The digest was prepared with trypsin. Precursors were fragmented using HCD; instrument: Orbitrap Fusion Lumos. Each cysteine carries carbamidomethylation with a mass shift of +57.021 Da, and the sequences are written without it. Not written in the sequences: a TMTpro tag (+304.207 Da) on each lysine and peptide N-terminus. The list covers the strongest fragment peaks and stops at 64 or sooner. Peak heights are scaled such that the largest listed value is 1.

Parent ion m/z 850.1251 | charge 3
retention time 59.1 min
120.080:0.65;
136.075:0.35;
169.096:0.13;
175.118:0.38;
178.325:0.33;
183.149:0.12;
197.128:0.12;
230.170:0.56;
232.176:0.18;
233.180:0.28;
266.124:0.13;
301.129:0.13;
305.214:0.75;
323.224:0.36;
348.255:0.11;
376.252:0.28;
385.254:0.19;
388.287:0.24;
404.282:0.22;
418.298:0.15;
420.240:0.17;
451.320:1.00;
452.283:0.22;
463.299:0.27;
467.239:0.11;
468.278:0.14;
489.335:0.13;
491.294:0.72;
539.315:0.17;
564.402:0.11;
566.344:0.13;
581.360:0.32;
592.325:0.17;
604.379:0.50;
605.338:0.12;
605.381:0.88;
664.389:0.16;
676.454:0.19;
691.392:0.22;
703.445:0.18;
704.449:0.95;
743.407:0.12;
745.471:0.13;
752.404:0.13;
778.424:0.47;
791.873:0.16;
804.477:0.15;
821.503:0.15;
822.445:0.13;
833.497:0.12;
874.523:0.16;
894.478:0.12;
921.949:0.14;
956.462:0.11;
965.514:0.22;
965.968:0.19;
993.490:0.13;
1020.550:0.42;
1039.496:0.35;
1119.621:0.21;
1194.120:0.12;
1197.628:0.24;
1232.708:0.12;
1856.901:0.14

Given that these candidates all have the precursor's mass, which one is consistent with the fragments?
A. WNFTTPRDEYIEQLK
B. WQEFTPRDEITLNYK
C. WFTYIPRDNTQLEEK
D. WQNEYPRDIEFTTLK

A, which is WNFTTPRDEYIEQLK. Count of matched b and y ions: 7 for A, 3 for B, 2 for C and 4 for D.

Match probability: 99%
Ions assigned: 120.080 = imm(F) | 136.075 = imm(Y) | 305.214 = tag ion | 451.320 = y1 | 463.299 = a1 | 491.294 = b1 | 564.402 = y2 | 605.338 = b2 | 752.404 = b3 | 804.477 = y4-NH3 | 821.503 = y4 | 1856.901 = b12